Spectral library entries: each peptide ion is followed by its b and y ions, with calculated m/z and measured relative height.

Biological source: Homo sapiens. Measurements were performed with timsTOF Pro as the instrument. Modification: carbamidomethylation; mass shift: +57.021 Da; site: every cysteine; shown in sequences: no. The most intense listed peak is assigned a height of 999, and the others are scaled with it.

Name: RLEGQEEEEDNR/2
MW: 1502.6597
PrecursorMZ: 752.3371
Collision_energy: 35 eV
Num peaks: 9
270.192 637 b2+
289.162 999 y2+
399.235 861 b3+
404.189 699 y3+
533.231 537 y4+
713.358 749 b6+
791.317 837 y6+
920.359 437 y7+
1215.512 887 b10+

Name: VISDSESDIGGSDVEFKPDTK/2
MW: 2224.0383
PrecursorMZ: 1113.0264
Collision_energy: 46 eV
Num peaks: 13
248.160 508 y2+
460.240 491 y4+
502.251 517 b5+
588.335 999 y5+
631.293 372 b6+
718.325 178 b7+
735.404 220 y6+
833.352 372 b8+
864.446 398 y7+
963.515 288 y8+
1060.479 525 b11+
1222.595 220 y11+
1361.607 330 b14+

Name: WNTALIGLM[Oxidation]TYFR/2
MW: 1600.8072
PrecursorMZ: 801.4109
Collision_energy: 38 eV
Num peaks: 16
301.130 577 b2+
322.187 368 y2+
402.177 404 b3+
473.214 245 b4+
485.251 422 y3+
586.298 649 y4+
699.382 177 b6+
733.334 300 y5+
756.404 109 b7+
846.418 168 y6+
869.488 295 b8+
903.439 999 y7+
1016.523 486 y8+
1129.607 331 y9+
1200.645 272 y10+
1301.692 277 y11+

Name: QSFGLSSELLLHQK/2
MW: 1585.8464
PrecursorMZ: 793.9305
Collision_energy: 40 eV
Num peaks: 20
216.098 331 b2+
275.171 429 y2+
363.166 373 b3+
412.230 999 y3+
420.188 302 b4+
525.314 929 y4+
533.272 415 b5+
620.304 317 b6+
638.398 457 y5+
707.336 352 b7+
751.482 408 y6+
836.378 295 b8+
880.525 190 y7+
949.463 366 b9+
967.557 366 y8+
1054.589 535 y9+
1062.547 352 b10+
1167.673 394 y10+
1224.695 204 y11+
1371.763 204 y12+

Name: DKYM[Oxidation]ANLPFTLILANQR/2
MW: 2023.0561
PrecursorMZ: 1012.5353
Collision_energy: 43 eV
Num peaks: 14
244.129 999 b2+
417.220 691 y3+
488.258 323 y4+
554.228 485 b4+
601.342 323 y5+
625.265 779 b5+
714.426 338 y6+
739.308 691 b6+
827.510 602 y7+
852.392 940 b7+
928.557 793 y8+
1172.679 353 y10+
1285.763 940 y11+
1470.843 543 y13+

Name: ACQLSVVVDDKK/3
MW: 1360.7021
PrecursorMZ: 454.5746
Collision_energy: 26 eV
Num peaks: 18
232.075 124 b2+
275.208 465 y2+
352.203 250 y6++
360.134 482 b3+
390.235 172 y3+
473.218 185 b4+
501.795 143 y9++
505.262 589 y4+
560.250 176 b5+
565.824 75 y10++
604.330 999 y5+
645.840 150 y11++
659.318 195 b6+
703.398 452 y6+
758.387 140 b7+
802.467 208 y7+
889.499 234 y8+
1002.583 339 y9+

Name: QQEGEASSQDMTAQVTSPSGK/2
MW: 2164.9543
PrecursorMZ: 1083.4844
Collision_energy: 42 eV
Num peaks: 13
388.219 999 y4+
475.251 540 y5+
572.231 775 b5+
576.299 408 y6+
643.268 622 b6+
675.367 591 y7+
803.426 622 y8+
817.332 306 b8+
975.511 693 y10+
1106.551 459 y11+
1191.458 428 b11+
1363.543 112 b13+
1523.701 387 y15+

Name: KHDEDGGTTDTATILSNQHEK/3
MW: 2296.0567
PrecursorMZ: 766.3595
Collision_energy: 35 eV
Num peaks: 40
266.161 650 b2+
276.155 689 y2+
381.188 369 b3+
413.214 621 y3+
428.220 621 y7++
471.202 446 b9++
484.762 689 y8++
510.231 534 b4+
528.715 495 b10++
535.285 844 y9++
541.273 572 y4+
570.804 679 y10++
579.239 921 b11++
614.757 689 b12++
625.258 233 b5+
655.316 669 y5+
665.281 727 b13++
678.841 291 y12++
721.823 999 b14++
729.365 330 y13++
739.301 485 b7+
742.348 979 y6+
778.365 407 b15++
821.881 630 b16++
840.348 475 b8+
855.432 795 y7+
941.396 97 b9+
958.945 747 y18++
968.516 155 y8+
1016.459 572 y19++
1056.423 562 b10+
1069.564 708 y9+
1075.983 562 b20++
1084.988 582 y20++
1140.601 514 y10+
1157.471 417 b11+
1228.508 310 b12+
1329.555 116 b13+
1356.675 262 y12+
1442.639 233 b14+